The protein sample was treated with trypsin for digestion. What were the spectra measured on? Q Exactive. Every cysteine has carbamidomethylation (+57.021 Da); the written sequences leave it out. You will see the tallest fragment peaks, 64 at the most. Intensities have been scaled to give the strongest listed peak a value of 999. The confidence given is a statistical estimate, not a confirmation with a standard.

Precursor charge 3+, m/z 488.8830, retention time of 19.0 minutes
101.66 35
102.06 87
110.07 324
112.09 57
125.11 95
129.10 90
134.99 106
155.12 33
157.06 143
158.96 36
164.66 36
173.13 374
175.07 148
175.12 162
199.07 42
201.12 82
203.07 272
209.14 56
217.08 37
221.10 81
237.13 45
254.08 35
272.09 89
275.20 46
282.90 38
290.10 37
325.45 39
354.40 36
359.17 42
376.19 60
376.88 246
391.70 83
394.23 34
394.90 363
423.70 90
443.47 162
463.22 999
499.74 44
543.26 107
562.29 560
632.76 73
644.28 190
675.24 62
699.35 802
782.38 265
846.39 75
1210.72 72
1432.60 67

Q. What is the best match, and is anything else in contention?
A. LSDSSEM[Oxidation]HVSSNR [secure]

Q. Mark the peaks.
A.
  463.22 y4
  699.35 y6
  562.29 y5
  173.13 a2
  110.07 immonium H
  203.07 internal-SD
  175.12 y1
  175.07 internal-SS
  157.06 internal-SS-18
  423.70 y7^2
  272.09 internal-SDS-18
  102.06 immonium E
  391.70 y7-64^2
  201.12 b2
  846.39 y7
  632.76 y11^2
  376.19 y3
  112.09 immonium R-17
  209.14 internal-HV-28
  237.13 internal-HV
  359.17 y3-17
  199.07 internal-SE-18
  217.08 internal-SE
  290.10 internal-SDS